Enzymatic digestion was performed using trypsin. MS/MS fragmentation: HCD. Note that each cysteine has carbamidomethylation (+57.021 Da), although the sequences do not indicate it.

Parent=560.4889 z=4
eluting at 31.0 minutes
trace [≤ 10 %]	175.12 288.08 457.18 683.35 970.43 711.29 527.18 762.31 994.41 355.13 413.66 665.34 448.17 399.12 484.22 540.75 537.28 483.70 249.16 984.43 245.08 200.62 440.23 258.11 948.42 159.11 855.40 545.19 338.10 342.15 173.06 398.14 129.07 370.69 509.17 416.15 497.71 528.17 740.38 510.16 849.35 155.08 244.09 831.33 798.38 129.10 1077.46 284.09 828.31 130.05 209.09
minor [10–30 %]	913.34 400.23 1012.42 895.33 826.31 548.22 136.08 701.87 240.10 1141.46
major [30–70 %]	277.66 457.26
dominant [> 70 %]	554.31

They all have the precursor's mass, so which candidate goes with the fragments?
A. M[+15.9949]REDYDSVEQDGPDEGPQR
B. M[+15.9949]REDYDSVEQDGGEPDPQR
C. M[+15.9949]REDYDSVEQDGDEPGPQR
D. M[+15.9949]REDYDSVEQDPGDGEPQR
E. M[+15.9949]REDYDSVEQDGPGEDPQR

Select C (M[+15.9949]REDYDSVEQDGDEPGPQR). Looking at matched b and y ions, we get 15 for A, 14 for B, 18 for C, 13 for D and 14 for E.

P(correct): 99%
Peak identities: 554.31 (y5), 277.66 (y5^2), 457.26 (y4), 913.34 (b7), 400.23 (y3), 1012.42 (b8), 895.33 (b7-H2O), 826.31 (b6), 548.22 (b4), 136.08 (imm(Y)), 240.10 (internal EQ-H2O), 1141.46 (b9), 175.12 (y1), 288.08 (internal DGD), 457.18 (b7^2), 683.35 (y6), 970.43 (y9), 711.29 (b5), 762.31 (b6-CH4SO), 994.41 (b8-H2O), 413.66 (b6^2), 665.34 (y6-H2O), 448.17 (b7-H2O^2), 484.22 (b4-CH4SO), 540.75 (y10-H2O^2), 537.28 (y5-NH3), 245.08 (internal ED), 200.62 (y3^2), 440.23 (y4-NH3), 258.11 (internal EQ), 948.42 (b8-CH4SO), 855.40 (y8), 173.06 (internal DG), 416.15 (internal QDGD), 497.71 (b8-H2O^2), 155.08 (internal PG), 244.09 (internal QD), 798.38 (y7), 1077.46 (b9-CH4SO)